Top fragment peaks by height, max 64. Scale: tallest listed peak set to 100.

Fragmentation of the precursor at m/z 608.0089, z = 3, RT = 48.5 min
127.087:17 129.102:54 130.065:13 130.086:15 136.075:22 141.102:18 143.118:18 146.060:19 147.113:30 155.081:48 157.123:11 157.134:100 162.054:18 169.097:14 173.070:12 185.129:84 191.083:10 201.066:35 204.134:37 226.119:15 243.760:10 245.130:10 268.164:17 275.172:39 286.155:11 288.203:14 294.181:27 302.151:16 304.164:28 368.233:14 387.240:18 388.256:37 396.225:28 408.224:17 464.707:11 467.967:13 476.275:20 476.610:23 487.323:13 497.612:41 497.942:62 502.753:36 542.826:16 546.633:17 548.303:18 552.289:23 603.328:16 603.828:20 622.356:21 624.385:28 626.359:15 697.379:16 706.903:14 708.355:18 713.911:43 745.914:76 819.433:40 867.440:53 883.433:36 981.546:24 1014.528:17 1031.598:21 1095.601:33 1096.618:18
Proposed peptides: {"AIFPGIQGGPLM(+15.99)HVIAGK": "99%"}
PTMs: oxidation on M12
Elemental formula: C84H136N22O21S
Calculated mass: 1820.9971 Da
Precursor error: +4.3 ppm
Bond coverage: 11 of 17
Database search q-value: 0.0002
From protein: Serine hydroxymethyltransferase (glyA, B0MCR5)
Protein positions: 253-270
Protein's organism: Anaerostipes caccae
Measured neutral mass: 1821.005 Da
Annotated peaks: 129.102: y1-18 | 130.086: y1-17 | 147.113: y1 | 157.134: a2 | 185.129: b2 | 204.134: y2 | 268.164: int. PGI | 275.172: y3 | 302.151: int. FPG | 388.256: y4 | 396.225: int. PGIQ | 487.323: y5 | 497.612: y15^3 | 497.942: y15^3 isotope | 546.633: y16^3 | 548.303: y11^2 | 603.828: y12-17^2 | 624.385: y6 | 697.379: y14^2 | 713.911: y15-64^2 | 745.914: y15^2 | 819.433: y16^2 | 981.546: y9 | 1031.598: y11-64 | 1095.601: y11

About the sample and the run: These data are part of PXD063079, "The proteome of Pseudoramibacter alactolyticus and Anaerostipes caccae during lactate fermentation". The study's record names Anaerostipes caccae and Pseudoramibacter alactolyticus. Experimental condition: material: cells; time: mid-exponential phase. The peptides result from digestion with trypsin. Data were collected with HCD fragmentation on Q Exactive.